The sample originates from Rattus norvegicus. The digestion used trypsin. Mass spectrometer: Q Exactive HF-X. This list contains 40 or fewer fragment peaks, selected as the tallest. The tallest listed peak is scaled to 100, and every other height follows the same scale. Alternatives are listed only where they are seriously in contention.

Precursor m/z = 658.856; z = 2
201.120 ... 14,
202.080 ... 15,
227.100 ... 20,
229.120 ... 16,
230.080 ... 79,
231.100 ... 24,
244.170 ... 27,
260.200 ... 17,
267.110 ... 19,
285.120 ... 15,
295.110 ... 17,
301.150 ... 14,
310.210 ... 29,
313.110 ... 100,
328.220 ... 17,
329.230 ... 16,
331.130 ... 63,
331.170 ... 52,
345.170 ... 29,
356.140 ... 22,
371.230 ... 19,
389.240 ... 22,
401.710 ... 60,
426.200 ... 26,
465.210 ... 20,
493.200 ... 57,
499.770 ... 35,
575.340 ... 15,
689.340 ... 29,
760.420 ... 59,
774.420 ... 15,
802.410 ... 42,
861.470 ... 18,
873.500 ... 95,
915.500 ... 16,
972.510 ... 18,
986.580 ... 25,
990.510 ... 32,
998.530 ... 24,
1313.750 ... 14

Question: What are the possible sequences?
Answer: DNTILANSVELK 99%

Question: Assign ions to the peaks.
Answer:
| m/z | ion |
|---|---|
| 260.200 | y2 +LK |
| 389.240 | y3 +E |
| 575.340 | y5 +SV |
| 760.420 | y7 +AN |
| 873.500 | y8 +L |
| 986.580 | y9 +I |
| 230.080 | b2 +DN |
| 331.130 | b3 +T |
| 371.230 | y3-H2O |
| 313.110 | b3-H2O |
| 426.200 | b4-H2O |
| 202.080 | a2 |
| 229.120 | internal VE |
| 301.150 | internal NSV |

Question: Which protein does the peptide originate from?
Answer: Calmin (Clmn, A0A8I5ZQ75), residues 539 to 550; number of other genes with the same peptide: 1.

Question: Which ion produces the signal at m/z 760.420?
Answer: The signal at m/z 760.420 corresponds to y7, namely the last 7 residues (ANSVELK), charge 1+.